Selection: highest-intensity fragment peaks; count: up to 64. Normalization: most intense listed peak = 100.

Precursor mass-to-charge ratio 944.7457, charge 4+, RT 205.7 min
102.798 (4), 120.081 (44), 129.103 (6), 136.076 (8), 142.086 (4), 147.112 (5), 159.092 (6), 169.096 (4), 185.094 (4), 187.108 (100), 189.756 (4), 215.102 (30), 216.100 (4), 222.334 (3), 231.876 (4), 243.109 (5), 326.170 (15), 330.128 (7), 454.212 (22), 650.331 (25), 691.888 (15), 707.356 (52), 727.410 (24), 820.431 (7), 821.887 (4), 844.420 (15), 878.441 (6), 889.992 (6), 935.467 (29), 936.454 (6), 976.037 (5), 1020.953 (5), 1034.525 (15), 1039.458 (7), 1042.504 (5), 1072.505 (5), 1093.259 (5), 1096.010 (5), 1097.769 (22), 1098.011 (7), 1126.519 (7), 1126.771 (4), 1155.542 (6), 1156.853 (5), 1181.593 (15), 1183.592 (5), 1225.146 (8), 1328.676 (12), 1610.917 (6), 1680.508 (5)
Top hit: TNKPSRLPFLDIAPLDIGGANQEFFVDIGPVC(cam)FK, probability 0.90
Elemental formula: C174H267N43O49S
Mass error: +2.5 ppm
Bond coverage: 13 of 33
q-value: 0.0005
Annotated peaks:
102.798 4 n/a
120.081 44 imm. F
129.103 6 y1-H2O
136.076 8 n/a
142.086 4 n/a
147.112 5 y1
159.092 6 n/a
169.096 4 int. AP
185.094 4 n/a
187.108 100 int. VD-CO
189.756 4 n/a
215.102 30 int. VD
216.100 4 b2
222.334 3 n/a
231.876 4 n/a
243.109 5 int. NQ
326.170 15 int. PLD
330.128 7 n/a
454.212 22 y3
650.331 25 y5
691.888 15 b12 2+
707.356 52 y6
727.410 24 b13 2+
820.431 7 y7
821.887 4 n/a
844.420 15 n/a
878.441 6 n/a
889.992 6 b16 2+
935.467 29 y8
936.454 6 n/a
976.037 5 n/a
1020.953 5 n/a
1034.525 15 y9
1039.458 7 n/a
1042.504 5 n/a
1072.505 5 n/a
1093.259 5 n/a
1096.010 5 n/a
1097.769 22 n/a
1098.011 7 n/a
1126.519 7 n/a
1126.771 4 n/a
1155.542 6 n/a
1156.853 5 n/a
1181.593 15 y10
1183.592 5 n/a
1225.146 8 n/a
1328.676 12 y11
1610.917 6 n/a
1680.508 5 n/a

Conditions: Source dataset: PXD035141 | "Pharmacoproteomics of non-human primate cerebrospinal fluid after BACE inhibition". This sample is of Macaca mulatta origin. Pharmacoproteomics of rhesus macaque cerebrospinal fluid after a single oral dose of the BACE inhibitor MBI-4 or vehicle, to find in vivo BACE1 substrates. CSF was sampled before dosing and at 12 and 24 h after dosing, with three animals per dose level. Sample conditions: material: cerebrospinal fluid. The peptides come from proteins digested with trypsin. Spectra were recorded on Q Exactive using HCD fragmentation.